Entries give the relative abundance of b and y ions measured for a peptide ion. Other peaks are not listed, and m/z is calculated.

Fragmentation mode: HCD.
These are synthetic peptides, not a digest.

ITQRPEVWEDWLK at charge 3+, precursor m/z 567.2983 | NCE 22
147.113;3% (y_1),
215.139;25% (b_2),
250.153;2% (b_4++),
260.197;1% (y_2),
298.679;1% (b_5++),
343.198;1% (b_3),
345.676;1% (y_5++),
363.201;3% (b_6++),
412.735;10% (b_7++),
438.716;9% (y_6++),
446.276;3% (y_3),
488.250;2% (y_7++),
499.299;2% (b_4),
505.775;5% (b_8++),
561.303;45% (y_4),
570.296;3% (b_9++),
601.298;2% (y_9++),
627.809;2% (b_10++),
679.349;8% (y_10++),
690.346;10% (y_5),
720.849;1% (b_11++),
725.394;5% (b_6),
743.378;97% (y_11++),
777.391;1% (b_12++),
793.902;100% (y_12++),
824.462;8% (b_7),
876.425;9% (y_6),
975.493;1% (y_7),
1010.542;1% (b_8),
1104.536;1% (y_8),
1201.589;1% (y_9),
1254.611;1% (b_10),
1440.691;1% (b_11)

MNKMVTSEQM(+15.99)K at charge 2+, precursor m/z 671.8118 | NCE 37
147.113;38% (y_1),
246.091;51% (b_2),
294.148;47% (y_2),
374.186;43% (b_3),
505.226;100% (b_4),
638.281;28% (y_5),
739.329;86% (y_6),
838.398;84% (y_7),
969.438;32% (y_8)

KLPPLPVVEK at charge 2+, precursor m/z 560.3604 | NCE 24
147.113;1% (y_1),
242.186;11% (b_2),
276.155;1% (y_2),
339.239;1% (b_3),
391.245;1% (y_7++),
439.771;100% (y_8++),
496.313;3% (y_9++),
549.376;1% (b_5),
571.345;1% (y_5),
684.429;1% (y_6),
745.497;1% (b_7),
781.482;6% (y_7),
844.565;1% (b_8),
878.535;41% (y_8),
973.608;1% (b_9),
991.619;5% (y_9)

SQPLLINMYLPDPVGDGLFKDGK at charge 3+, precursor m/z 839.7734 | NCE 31
147.113;8% (y_1),
204.134;27% (y_2),
216.098;27% (b_2),
313.151;18% (b_3),
319.161;14% (y_3),
382.719;6% (y_7++),
426.235;32% (b_4),
447.256;13% (y_4),
468.743;5% (y_9++),
539.319;33% (b_5),
566.803;93% (y_11++),
594.325;13% (y_5),
624.317;5% (y_12++),
652.403;11% (b_6),
672.843;76% (y_13++),
707.409;3% (y_6),
729.385;23% (y_14++),
764.430;35% (y_7),
766.446;7% (b_7),
810.917;14% (y_15++),
876.437;8% (y_16++),
879.457;12% (y_8),
897.486;11% (b_8),
933.459;25% (y_17++),
936.479;63% (y_9),
990.001;24% (y_18++),
1035.547;9% (y_10),
1046.543;15% (y_19++),
1060.550;7% (b_9),
1103.085;6% (y_20++),
1132.600;72% (y_11),
1151.611;18% (y_21++),
1173.634;4% (b_10),
1247.627;9% (y_12),
1344.679;100% (y_13),
1457.763;15% (y_14)

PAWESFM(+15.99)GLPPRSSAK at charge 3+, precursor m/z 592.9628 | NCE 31
147.113;24% (y_1),
169.097;19% (b_2),
218.150;3% (y_2),
305.182;2% (y_3),
355.176;7% (b_3),
371.714;13% (y_7++),
428.256;2% (y_8++),
484.219;7% (b_4),
571.251;3% (b_5),
603.819;3% (y_11++),
645.368;11% (y_6),
647.335;11% (y_12++),
711.856;7% (y_13++),
742.421;100% (y_7),
804.896;20% (y_14++),
840.414;13% (y_15++),
855.505;6% (y_8),
912.526;15% (y_9),
922.376;8% (b_8)

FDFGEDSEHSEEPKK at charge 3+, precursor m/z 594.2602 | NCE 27
147.113;3% (y_1),
263.103;35% (b_2),
275.208;1% (y_2),
372.261;7% (y_3),
410.171;3% (b_3),
427.722;1% (y_7++),
467.193;1% (b_4),
492.243;1% (y_8++),
501.303;2% (y_4),
532.701;1% (b_9++),
535.759;4% (y_9++),
593.273;8% (y_10++),
596.235;1% (b_5),
630.346;1% (y_5),
657.794;8% (y_11++),
686.305;51% (y_12++),
705.260;1% (b_12++),
711.262;1% (b_6),
717.378;3% (y_6),
753.786;1% (b_13++),
759.839;100% (y_13++),
817.352;36% (y_14++),
854.437;2% (y_7),
983.479;1% (y_8),
1070.511;1% (y_9),
1185.538;1% (y_10),
1371.602;1% (y_12),
1409.513;1% (b_12)

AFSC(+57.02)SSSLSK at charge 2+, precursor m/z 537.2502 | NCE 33
147.113;6% (y_1),
219.113;26% (b_2),
234.145;13% (y_2),
306.145;4% (b_3),
347.229;7% (y_3),
384.681;5% (y_7++),
428.197;5% (y_8++),
434.261;7% (y_4),
501.732;3% (y_9++),
521.293;11% (y_5),
608.325;35% (y_6),
768.356;27% (y_7),
855.388;100% (y_8),
1002.456;3% (y_9)

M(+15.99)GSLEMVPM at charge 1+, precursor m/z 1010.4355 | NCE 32
205.064;87% (b_2),
247.111;57% (y_2),
292.096;69% (b_3),
405.180;25% (b_4),
534.223;100% (b_5),
665.263;66% (b_6)

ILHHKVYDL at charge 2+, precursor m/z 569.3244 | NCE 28
132.102;4% (y_1),
227.175;7% (b_2),
247.129;15% (y_2),
251.150;3% (b_4++),
315.198;1% (b_5++),
319.181;1% (y_5++),
364.234;26% (b_3),
364.732;4% (b_6++),
387.711;3% (y_6++),
410.192;7% (y_3),
446.264;17% (b_7++),
456.240;100% (y_7++),
501.293;6% (b_4),
503.777;40% (b_8++),
509.261;1% (y_4),
512.782;43% (y_8++),
629.388;7% (b_5),
637.356;12% (y_5),
728.457;10% (b_6),
774.414;34% (y_6),
891.520;8% (b_7),
911.473;21% (y_7),
1006.547;3% (b_8),
1024.557;5% (y_8)

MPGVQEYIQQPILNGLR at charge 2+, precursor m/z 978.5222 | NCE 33
175.119;13% (y_1),
229.101;9% (b_2),
286.122;29% (b_3),
345.224;12% (y_3),
385.190;20% (b_4),
459.267;14% (y_4),
513.249;18% (b_5),
572.352;18% (y_5),
642.292;12% (b_6),
782.488;100% (y_7),
805.355;15% (b_7),
910.547;44% (y_8),
913.002;26% (y_16++),
918.439;12% (b_8),
1038.605;75% (y_9),
1046.498;8% (b_9),
1151.690;47% (y_10),
1174.556;8% (b_10),
1314.753;43% (y_11),
1443.795;36% (y_12),
1571.854;24% (y_13),
1727.944;4% (y_15)